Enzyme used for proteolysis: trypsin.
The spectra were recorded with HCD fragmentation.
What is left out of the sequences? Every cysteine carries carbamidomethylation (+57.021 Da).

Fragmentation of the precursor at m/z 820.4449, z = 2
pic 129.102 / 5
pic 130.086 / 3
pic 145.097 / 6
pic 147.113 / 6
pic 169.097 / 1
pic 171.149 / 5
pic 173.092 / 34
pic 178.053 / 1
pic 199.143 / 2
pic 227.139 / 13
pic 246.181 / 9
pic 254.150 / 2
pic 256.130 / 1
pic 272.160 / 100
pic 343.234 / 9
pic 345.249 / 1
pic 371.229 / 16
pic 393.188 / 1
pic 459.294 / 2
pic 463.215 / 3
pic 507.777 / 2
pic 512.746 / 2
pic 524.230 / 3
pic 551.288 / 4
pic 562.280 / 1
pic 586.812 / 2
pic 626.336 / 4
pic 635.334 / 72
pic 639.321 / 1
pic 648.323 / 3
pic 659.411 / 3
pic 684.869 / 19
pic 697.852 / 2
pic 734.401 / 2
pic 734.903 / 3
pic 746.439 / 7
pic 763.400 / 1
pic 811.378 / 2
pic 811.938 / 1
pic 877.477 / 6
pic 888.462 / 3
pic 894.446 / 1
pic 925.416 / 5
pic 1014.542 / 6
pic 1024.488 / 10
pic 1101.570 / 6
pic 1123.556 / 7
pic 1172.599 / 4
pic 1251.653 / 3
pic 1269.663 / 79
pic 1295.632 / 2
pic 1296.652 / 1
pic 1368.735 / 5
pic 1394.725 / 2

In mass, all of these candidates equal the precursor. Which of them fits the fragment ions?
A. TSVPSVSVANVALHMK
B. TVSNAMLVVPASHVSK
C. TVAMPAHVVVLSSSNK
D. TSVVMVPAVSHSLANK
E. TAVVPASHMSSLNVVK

Select E (TAVVPASHMSSLNVVK). Matching b and y ions: 1 for A, 1 for B, 6 for C, 1 for D and 27 for E.

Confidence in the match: 99%
Peak assignments: 272.160 is b3, 1269.663 is y12, 635.334 is y12^2, 173.092 is b2, 684.869 is y13^2, 371.229 is b4, 343.234 is a4, 246.181 is y2, 746.439 is y7, 145.097 is a2, 147.113 is y1, 877.477 is y8, 1014.542 is y9, 1101.570 is y10, 1368.735 is y13, 171.149 is VV-CO internal, 129.102 is y1-H2O, 1172.599 is y11, 551.288 is y10^2, 626.336 is y12-H2O^2, 130.086 is y1-NH3, 524.230 is PASHM internal, 1251.653 is y12-H2O, 659.411 is y6, 648.323 is b13^2, 734.903 is y14^2 isotope, 507.777 is y9^2, 586.812 is y11^2, 254.150 is b3-H2O, 697.852 is b14^2, 734.401 is y14^2, 1394.725 is b14, 199.143 is VV internal, 459.294 is y4, 1295.632 is b13, 169.097 is PA internal, 256.130 is PAS internal, 393.188 is PASH internal, 639.321 is b13-H2O^2, 894.446 is b9, 345.249 is y3, 811.938 is precursor-NH3^2, 763.400 is b8